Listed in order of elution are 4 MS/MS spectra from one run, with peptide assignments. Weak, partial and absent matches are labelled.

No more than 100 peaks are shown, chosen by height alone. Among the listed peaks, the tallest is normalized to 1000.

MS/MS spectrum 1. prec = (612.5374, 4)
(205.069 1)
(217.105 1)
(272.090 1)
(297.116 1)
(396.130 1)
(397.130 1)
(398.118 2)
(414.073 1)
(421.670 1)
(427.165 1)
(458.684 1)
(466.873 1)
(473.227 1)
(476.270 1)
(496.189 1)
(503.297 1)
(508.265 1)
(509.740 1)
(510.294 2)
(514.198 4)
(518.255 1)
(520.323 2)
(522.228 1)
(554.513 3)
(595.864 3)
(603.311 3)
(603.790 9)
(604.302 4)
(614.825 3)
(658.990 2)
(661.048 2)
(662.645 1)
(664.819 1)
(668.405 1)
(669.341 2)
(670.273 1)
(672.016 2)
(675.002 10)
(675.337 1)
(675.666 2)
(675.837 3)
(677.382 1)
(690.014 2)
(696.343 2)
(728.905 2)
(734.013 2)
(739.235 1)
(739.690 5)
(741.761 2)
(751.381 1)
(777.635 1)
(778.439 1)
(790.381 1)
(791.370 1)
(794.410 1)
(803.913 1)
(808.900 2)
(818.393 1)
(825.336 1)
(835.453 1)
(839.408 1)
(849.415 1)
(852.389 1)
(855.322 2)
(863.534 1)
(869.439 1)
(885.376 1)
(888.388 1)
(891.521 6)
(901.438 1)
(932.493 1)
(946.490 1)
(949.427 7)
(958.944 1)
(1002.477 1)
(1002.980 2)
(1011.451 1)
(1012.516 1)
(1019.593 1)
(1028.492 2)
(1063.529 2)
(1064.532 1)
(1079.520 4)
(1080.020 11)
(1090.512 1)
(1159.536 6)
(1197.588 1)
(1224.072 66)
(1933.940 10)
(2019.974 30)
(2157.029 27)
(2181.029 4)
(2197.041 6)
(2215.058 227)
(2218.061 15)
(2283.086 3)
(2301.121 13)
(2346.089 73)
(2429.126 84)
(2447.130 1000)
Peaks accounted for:
m/z 509.740: y8²⁺
m/z 675.837: y11²⁺
m/z 1933.940: y17
m/z 1079.520: y19²⁺
m/z 2215.058: y20
m/z 2346.089: y21
m/z 514.198: b5
m/z 794.410: y14-H2O²⁺
m/z 1002.477: y18-NH3²⁺
m/z 2197.041: y20-H2O
m/z 496.189: b5-H2O
m/z 825.336: b8-NH3
m/z 2283.086: b21-NH3
m/z 1224.072: parent²⁺
Peptide candidates:
1) TMGHSGDRLAAAFNVSRREQDE, tentative

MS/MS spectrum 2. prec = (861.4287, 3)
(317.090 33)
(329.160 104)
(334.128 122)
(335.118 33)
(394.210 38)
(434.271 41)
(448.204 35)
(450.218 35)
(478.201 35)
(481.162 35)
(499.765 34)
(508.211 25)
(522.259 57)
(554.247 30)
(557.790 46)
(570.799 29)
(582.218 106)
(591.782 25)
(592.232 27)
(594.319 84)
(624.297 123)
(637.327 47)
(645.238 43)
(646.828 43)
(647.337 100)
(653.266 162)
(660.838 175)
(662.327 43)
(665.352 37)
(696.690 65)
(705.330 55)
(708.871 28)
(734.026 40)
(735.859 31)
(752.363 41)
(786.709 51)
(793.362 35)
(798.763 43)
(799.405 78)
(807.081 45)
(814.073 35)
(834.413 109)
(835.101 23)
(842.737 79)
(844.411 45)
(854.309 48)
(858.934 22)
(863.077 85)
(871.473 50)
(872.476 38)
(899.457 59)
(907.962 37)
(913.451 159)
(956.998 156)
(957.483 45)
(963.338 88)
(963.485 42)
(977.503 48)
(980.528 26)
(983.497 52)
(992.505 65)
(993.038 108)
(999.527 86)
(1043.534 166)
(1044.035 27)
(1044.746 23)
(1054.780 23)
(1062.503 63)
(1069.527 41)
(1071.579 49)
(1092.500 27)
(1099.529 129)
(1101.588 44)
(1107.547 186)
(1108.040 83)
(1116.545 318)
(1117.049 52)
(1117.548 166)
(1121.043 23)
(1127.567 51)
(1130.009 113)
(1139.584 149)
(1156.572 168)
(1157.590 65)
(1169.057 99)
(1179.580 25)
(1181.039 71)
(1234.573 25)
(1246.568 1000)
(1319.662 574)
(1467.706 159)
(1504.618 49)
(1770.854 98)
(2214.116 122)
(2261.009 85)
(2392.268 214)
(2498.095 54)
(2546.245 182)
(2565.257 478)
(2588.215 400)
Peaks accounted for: none
Peptide candidates: none found

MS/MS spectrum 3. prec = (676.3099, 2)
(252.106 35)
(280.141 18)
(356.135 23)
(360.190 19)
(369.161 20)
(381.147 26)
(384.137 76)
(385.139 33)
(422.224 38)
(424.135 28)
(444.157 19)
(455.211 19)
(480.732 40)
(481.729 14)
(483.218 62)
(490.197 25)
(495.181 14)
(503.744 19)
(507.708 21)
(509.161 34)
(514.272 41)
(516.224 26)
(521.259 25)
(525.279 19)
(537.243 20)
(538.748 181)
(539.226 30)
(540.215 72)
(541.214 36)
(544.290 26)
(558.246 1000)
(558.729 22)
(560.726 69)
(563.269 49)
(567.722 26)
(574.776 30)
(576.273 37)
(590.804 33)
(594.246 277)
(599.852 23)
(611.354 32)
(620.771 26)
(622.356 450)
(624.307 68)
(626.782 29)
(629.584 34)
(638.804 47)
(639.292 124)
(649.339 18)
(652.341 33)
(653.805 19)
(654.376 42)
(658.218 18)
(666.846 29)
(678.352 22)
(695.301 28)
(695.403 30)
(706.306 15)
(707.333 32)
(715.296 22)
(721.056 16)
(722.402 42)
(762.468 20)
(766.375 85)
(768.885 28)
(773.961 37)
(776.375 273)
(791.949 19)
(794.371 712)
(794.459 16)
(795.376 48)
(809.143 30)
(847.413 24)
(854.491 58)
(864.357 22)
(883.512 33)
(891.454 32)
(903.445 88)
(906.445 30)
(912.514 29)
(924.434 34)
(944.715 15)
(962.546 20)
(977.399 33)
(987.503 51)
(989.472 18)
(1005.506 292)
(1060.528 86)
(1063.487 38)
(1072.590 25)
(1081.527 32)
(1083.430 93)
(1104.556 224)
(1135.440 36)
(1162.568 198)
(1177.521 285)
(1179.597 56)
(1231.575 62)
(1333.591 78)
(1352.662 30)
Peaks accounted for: none
Peptide candidates: unassigned

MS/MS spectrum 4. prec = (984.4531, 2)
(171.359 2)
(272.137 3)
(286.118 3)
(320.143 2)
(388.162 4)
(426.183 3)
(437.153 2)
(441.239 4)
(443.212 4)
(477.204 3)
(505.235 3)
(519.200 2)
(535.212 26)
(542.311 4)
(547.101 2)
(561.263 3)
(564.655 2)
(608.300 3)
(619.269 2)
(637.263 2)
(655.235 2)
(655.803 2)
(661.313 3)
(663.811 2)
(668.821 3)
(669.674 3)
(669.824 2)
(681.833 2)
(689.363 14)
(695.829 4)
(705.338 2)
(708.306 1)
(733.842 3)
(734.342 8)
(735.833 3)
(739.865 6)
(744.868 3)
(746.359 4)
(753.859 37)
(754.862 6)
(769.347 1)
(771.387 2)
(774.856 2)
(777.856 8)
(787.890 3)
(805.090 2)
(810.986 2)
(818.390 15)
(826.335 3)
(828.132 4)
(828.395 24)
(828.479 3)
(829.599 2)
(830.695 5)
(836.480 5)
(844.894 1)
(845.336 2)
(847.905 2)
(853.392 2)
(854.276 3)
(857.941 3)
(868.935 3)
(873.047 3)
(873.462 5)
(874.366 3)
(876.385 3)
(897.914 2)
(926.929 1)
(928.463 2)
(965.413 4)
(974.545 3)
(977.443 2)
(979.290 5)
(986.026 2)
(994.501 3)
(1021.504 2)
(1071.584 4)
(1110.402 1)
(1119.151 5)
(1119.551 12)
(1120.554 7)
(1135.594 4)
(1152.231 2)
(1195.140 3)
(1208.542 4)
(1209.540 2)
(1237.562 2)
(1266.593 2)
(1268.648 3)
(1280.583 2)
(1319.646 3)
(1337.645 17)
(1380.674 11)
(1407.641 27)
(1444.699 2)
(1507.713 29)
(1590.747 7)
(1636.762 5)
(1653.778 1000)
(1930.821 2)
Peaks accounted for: none
Peptide candidates: no peptide assigned

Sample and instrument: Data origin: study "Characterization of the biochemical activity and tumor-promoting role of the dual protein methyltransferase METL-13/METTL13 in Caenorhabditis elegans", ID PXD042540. Origin (species): Caenorhabditis elegans. The proteins had been digested by Glu-C.